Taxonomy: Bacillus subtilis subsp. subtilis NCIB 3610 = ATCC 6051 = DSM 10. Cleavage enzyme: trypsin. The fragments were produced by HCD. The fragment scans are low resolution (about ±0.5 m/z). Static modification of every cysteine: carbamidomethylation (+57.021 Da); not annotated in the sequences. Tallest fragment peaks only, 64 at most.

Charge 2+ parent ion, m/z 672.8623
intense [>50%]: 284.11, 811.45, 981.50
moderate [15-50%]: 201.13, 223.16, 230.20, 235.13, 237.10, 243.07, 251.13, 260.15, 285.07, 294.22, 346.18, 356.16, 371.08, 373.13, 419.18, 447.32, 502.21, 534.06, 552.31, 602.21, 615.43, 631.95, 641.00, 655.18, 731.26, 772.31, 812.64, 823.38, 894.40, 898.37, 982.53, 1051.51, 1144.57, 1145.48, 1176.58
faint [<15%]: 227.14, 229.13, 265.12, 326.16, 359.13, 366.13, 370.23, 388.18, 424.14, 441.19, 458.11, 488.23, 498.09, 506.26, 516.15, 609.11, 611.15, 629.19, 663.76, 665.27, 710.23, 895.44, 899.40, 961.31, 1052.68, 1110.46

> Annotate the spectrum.
y2+ +IK at 260.15; y3+ +Q at 388.18; y4+ +N at 502.21; y5+ +L at 615.43; y7+ +PV at 811.45; y8+ +S at 898.37; y10+ +DY at 1176.58; b3+ +PAD at 284.11; b5+ +YS at 534.06; y3-H2O+ at 370.23; b5-H2O+ at 516.15; a4+ at 419.18; a5+ at 506.26; precursor-H2O++ at 663.76; y7+ M+1 at 812.64; y8+ M+1 at 899.40

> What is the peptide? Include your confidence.
PADYSPVLNQIK
Reliability: 99%

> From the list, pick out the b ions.
b3 and b5.

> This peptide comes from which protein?
Bifunctional purine biosynthesis protein PurH (purH, P12048), residues 148 to 159.